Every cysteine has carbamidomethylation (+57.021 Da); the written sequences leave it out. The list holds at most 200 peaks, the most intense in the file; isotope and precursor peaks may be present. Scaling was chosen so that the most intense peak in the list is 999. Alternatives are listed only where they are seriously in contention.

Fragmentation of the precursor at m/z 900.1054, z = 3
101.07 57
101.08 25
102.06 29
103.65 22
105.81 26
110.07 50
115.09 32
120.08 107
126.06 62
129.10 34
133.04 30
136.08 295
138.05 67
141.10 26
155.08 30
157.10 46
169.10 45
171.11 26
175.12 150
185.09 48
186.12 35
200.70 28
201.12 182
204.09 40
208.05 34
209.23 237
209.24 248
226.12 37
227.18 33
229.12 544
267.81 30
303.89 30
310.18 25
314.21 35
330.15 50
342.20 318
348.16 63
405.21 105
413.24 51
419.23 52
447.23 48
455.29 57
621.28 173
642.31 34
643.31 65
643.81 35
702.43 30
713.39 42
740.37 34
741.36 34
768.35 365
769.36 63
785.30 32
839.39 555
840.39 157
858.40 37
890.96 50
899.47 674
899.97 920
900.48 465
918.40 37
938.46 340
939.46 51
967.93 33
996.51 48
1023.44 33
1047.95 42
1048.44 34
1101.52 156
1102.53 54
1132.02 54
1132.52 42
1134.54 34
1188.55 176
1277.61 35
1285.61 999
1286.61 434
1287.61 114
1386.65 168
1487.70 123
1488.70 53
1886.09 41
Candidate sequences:
- VEIIAN[+0.9840]DQGNRTTPSYVAFTDTER, toss-up
- VEILANDQGNR[+0.9840]TTPSYVAFTDTER, long shot
- VEILAN[+0.9840]DQGNRTTPSYVAFTDTER, long shot
- VEILANDQGN[+0.9840]RTTPSYVAFTDTER, long shot
Precursor neutral mass: 2697.294 Da
Peak annotations, taking the likeliest candidate: 101.07 is immonium Q, 102.06 is immonium E, 120.08 is immonium F, 136.08 is immonium Y, 157.10 is internal PS-CO, 171.11 is internal VA, 175.12 is y1, 185.09 is internal PS, 201.12 is a2, 227.18 is internal II, 229.12 is b2, 314.21 is a3, 330.15 is internal PSY-H2O, 342.20 is b3, 348.16 is internal PSY, 405.21 is y3, 413.24 is internal IIAN[+0.9840], 419.23 is internal VAFT, 447.23 is internal PSYV, 455.29 is b4, 621.28 is y5, 643.31 is y11(2+), 643.81 is y11(2+) iso1, 768.35 is y6, 769.36 is y6 iso1, 839.39 is y7, 840.39 is y7 iso1, 938.46 is y8, 939.46 is y8 iso1, 1101.52 is y9, 1102.53 is y9 iso1, 1188.55 is y10, 1285.61 is y11, 1286.61 is y11 iso1, 1287.61 is y11 iso2, 1386.65 is y12, 1487.70 is y13, 1488.70 is y13 iso1

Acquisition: Sample origin: Homo sapiens. Cleavage enzyme: trypsin. Fragmented by HCD.